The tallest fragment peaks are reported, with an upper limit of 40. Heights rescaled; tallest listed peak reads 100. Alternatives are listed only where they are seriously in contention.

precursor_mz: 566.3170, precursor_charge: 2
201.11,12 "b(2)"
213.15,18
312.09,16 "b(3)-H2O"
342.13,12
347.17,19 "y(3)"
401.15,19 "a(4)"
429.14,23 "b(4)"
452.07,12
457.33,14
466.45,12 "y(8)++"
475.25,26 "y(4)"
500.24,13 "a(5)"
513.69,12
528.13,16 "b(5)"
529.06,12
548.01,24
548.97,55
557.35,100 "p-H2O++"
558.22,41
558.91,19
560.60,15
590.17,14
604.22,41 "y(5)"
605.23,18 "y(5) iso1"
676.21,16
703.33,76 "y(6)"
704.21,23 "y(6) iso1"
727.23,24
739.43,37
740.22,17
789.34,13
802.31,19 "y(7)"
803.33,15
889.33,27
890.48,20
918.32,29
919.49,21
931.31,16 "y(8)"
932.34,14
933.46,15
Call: LSEVVEQSIK (confidence 99%)
Matched intensity: 48%; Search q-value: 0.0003; Observed mass: 1130.619 Da; Order not shown by the fragments: L1-S2, S8-K10

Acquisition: The peptides come from proteins digested with trypsin. For these spectra the fragmentation method was CID. Fragments were measured at unit resolution, so match them within 0.5 m/z.